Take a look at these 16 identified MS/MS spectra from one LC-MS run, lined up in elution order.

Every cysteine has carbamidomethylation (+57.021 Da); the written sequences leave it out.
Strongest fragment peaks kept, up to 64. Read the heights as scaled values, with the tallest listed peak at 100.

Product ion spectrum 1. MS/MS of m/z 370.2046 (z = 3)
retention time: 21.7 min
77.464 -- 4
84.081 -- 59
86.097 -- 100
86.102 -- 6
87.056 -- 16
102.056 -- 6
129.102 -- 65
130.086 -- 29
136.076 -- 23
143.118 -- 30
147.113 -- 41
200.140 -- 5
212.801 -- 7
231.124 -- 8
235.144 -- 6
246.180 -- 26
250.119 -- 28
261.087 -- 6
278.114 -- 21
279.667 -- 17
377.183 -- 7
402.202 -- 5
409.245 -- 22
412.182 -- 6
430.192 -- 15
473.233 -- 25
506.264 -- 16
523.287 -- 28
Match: AKESGLNYVK (confident, 99%)
Modified residues: none
Chemical formula: C49H81N13O16
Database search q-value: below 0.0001
Assignments: imm. L/I at 86.097, y1-H2O at 129.102, imm. K-NH3 at 84.081, y1 at 147.113, y1-NH3 at 130.086, int. NY-CO at 250.119, y4 at 523.287, y2 at 246.180, b5 at 473.233, imm. Y at 136.076, y3 at 409.245, int. NY at 278.114, y4-NH3 at 506.264, imm. N at 87.056, int. NYV at 377.183, imm. E at 102.056, b2 at 200.140, int. KESG at 402.202

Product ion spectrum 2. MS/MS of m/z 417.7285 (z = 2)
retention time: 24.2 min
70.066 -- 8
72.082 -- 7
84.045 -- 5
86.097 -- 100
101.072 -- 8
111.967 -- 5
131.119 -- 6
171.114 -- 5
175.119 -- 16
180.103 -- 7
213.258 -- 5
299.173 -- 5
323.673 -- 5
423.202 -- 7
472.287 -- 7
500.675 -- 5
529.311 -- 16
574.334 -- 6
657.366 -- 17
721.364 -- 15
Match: IGQLTM(+15.99)R (confident, 99%)
Modified residues: oxidation on M6
Chemical formula: C34H63N11O11S
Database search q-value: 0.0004
Assignments: imm. L/I at 86.097, y6-CH4SO at 657.366, y1 at 175.119, y6 at 721.364, imm. Q at 101.072, y4-CH4SO at 472.287, y3 at 423.202, imm. Q-NH3 at 84.045, b3 at 299.173, y5-H2O++ at 323.673, b2 at 171.114

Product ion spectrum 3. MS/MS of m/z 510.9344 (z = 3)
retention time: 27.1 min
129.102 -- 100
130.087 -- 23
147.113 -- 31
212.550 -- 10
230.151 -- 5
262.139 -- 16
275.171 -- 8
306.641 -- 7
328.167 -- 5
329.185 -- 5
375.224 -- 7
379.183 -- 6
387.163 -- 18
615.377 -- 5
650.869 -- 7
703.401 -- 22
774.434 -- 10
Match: RDDKNQASQLLDK (confident, 99%)
Modified residues: none
Chemical formula: C62H107N21O24
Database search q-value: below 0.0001
Assignments: y1-H2O at 129.102, y1 at 147.113, y1-NH3 at 130.087, y6 at 703.401, b3 at 387.163, y2 at 262.139, y7 at 774.434, b5-NH3++ at 306.641, y3 at 375.224, b6++ at 379.183

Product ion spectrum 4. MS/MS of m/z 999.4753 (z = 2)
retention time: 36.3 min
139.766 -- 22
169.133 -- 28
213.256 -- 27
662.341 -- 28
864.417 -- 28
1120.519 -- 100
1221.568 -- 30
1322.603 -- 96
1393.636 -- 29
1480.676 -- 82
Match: YASPVSATTGQASDTQTNAK (fairly confident, 90%)
Modified residues: none
Chemical formula: C82H132N24O34
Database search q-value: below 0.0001
Assignments: y11 at 1120.519, y13 at 1322.603, y15 at 1480.676, b13 at 1221.568, y14 at 1393.636, y8 at 864.417, y6 at 662.341

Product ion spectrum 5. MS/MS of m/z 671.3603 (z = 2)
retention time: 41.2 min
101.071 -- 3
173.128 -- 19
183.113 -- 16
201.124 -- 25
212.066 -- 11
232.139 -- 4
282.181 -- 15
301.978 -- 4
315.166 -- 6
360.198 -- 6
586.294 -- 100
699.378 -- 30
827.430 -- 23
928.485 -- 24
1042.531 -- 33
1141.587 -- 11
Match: VTVNTQIPEQGR (confident, 99%)
Modified residues: none
Chemical formula: C56H96N18O20
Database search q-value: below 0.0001
Assignments: y5 at 586.294, y9 at 1042.531, y6 at 699.378, b2 at 201.124, y8 at 928.485, y7 at 827.430, a2 at 173.128, b2-H2O at 183.113, b3-H2O at 282.181, y10 at 1141.587, y3 at 360.198, int. TVN at 315.166, y2 at 232.139, imm. Q at 101.071

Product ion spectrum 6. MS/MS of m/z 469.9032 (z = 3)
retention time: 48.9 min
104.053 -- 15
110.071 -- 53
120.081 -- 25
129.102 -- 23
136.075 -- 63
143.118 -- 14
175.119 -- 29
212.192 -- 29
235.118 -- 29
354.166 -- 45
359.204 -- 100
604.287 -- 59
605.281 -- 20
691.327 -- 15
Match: HPHVYGINMPSR (fairly confident, 90%)
Modified residues: none
Chemical formula: C62H94N20O16S
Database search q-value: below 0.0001
Assignments: y3 at 359.204, imm. Y at 136.075, y5 at 604.287, imm. H at 110.071, b3-H2O at 354.166, y1 at 175.119, b2 at 235.118, b6 at 691.327, imm. M at 104.053

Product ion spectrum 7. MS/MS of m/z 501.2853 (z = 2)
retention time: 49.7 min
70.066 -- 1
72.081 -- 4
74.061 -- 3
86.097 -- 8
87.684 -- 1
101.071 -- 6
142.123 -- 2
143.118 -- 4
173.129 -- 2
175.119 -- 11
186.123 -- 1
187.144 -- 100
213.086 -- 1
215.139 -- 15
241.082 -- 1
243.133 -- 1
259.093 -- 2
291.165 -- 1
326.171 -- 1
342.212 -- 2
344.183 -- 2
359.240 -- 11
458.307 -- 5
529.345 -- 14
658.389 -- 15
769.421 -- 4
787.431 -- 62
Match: TIEEAVAIR (confident, 99%)
Modified residues: none
Chemical formula: C43H76N12O15
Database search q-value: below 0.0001
Assignments: a2 at 187.144, y7 at 787.431, b2 at 215.139, y6 at 658.389, y5 at 529.345, y3 at 359.240, y1 at 175.119, imm. L/I at 86.097, y4 at 458.307, y7-H2O at 769.421, imm. V at 72.081, a1 at 74.061, int. EE at 259.093, y3-NH3 at 342.212, b3 at 344.183, b3-H2O at 326.171, int. EE-H2O at 241.082, int. IE at 243.133

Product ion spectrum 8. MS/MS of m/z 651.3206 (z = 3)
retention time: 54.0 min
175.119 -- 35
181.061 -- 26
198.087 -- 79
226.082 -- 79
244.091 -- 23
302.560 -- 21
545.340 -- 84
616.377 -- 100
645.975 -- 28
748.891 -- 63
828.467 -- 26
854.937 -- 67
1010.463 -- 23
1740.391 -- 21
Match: QDPDHETRDELAGVITR (fairly confident, 90%)
Modified residues: none
Chemical formula: C80H130N26O31
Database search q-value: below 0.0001
Assignments: y6 at 616.377, y5 at 545.340, b2-H2O at 226.082, y15++ at 854.937, y13++ at 748.891, y1 at 175.119, b2 at 244.091

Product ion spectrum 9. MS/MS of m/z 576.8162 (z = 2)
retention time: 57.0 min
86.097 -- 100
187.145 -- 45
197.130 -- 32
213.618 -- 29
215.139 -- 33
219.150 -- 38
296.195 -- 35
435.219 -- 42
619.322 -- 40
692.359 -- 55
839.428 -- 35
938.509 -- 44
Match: LTVFTGVSGSGK (fairly confident, 90%)
Modified residues: none
Chemical formula: C51H85N13O17
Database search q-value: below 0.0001
Assignments: imm. L/I at 86.097, y8 at 692.359, a2 at 187.145, y10 at 938.509, y5 at 435.219, y9 at 839.428, b3-H2O at 296.195, b2 at 215.139, b2-H2O at 197.130

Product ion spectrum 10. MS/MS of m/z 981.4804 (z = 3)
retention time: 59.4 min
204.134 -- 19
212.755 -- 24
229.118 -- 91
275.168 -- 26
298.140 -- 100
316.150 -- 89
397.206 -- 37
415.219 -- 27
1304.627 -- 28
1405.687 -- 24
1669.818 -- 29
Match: VESVVDNGSSVTVTYTGKDGQQSSIEAGK (fairly confident, 90%)
Modified residues: none
Chemical formula: C122H200N34O50
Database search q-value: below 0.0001
Assignments: b3-H2O at 298.140, b2 at 229.118, b3 at 316.150, b4-H2O at 397.206, y16 at 1669.818, y13 at 1304.627, b4 at 415.219, y3 at 275.168, y14 at 1405.687, y2 at 204.134

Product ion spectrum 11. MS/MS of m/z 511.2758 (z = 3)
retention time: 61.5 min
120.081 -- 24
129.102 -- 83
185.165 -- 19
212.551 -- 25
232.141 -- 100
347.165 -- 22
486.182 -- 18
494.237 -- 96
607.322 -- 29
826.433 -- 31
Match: VLKPESGDVLFDGR (fairly confident, 90%)
Modified residues: none
Chemical formula: C68H110N18O22
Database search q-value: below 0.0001
Assignments: y2 at 232.141, y4 at 494.237, b8 at 826.433, y5 at 607.322, imm. F at 120.081, y3 at 347.165, a2 at 185.165, int. PESGD at 486.182

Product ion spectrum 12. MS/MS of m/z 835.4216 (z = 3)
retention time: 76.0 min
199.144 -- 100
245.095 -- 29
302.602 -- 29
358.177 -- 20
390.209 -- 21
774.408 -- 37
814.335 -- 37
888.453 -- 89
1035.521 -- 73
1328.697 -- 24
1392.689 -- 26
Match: VVIGEGEKDNAPM(+15.99)LFNGEVVGTGR (fairly confident, 90%)
Modified residues: oxidation on M13
Chemical formula: C107H174N30O37S
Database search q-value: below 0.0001
Assignments: b2 at 199.144, y9 at 888.453, y10 at 1035.521, y8 at 774.408, int. PM(+15.99) at 245.095, y13 at 1392.689, y13-CH4SO at 1328.697, y4 at 390.209, int. PM(+15.99)L at 358.177

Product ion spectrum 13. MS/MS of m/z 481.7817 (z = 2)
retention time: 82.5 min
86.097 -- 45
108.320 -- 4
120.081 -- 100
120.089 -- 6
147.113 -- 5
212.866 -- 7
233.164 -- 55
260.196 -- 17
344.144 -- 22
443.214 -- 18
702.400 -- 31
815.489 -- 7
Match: FIDDLVLK (confident, 99%)
Modified residues: none
Chemical formula: C46H75N9O13
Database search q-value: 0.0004
Assignments: imm. F at 120.081, a2 at 233.164, imm. L/I at 86.097, y6 at 702.400, int. IDD at 344.144, int. DDLV at 443.214, y2 at 260.196, y7 at 815.489, y1 at 147.113

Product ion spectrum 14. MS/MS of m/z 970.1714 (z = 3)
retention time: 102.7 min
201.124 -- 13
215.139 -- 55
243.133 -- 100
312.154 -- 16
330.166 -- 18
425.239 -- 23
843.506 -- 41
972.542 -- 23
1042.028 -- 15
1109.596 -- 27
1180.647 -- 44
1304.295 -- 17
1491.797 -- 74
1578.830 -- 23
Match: IEVTLDGVSSTVESPVDAHESVLNAALR (fairly confident, 90%)
Modified residues: none
Chemical formula: C124H206N34O46
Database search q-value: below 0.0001
Assignments: b2 at 243.133, y14 at 1491.797, a2 at 215.139, y11 at 1180.647, y8 at 843.506, y10 at 1109.596, b4-H2O at 425.239, y9 at 972.542, y15 at 1578.830, int. EVT at 330.166, int. PVD at 312.154, int. VT at 201.124

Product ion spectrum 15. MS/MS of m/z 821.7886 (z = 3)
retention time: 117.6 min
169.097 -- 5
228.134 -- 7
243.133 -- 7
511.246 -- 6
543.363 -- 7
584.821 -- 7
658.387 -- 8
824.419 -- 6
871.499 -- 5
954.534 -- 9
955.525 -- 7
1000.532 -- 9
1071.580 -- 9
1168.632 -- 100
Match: LNVTQGDLIIEVPAENVDLVGVR (fairly confident, 90%)
Modified residues: none
Chemical formula: C108H183N29O36
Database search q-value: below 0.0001
Assignments: y11 at 1168.632, y9 at 1000.532, b9 at 954.534, y10 at 1071.580, y6 at 658.387, b2 at 228.134, y11++ at 584.821, y5 at 543.363, int. IE at 243.133, b8-NH3 at 824.419, y8 at 871.499, int. PA at 169.097

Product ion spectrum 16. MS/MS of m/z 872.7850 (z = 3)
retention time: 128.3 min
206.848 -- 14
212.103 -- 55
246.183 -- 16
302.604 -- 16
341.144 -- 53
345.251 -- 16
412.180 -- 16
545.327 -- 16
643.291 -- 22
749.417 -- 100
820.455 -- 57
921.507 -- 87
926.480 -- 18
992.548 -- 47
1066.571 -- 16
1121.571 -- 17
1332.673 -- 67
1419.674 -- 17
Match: AVIGDLDELASLSPNEATAGFAEVVK (fairly confident, 90%)
Modified residues: none
Chemical formula: C115H186N28O41
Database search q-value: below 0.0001
Assignments: y7 at 749.417, y9 at 921.507, y13 at 1332.673, y8 at 820.455, int. PN at 212.103, int. PNE at 341.144, y10 at 992.548, b9 at 926.480, y11 at 1121.571, y3 at 345.251, int. PNEA at 412.180, y5 at 545.327, y2 at 246.183

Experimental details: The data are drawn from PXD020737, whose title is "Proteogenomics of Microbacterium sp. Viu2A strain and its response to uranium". Sample organism: Microbacterium sp. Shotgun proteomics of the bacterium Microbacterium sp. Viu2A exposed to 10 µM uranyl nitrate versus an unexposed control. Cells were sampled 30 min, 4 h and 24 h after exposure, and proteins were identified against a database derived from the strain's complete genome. The sample: strain: Viu2A. The peptides result from digestion with trypsin. Acquired on Q Exactive HF.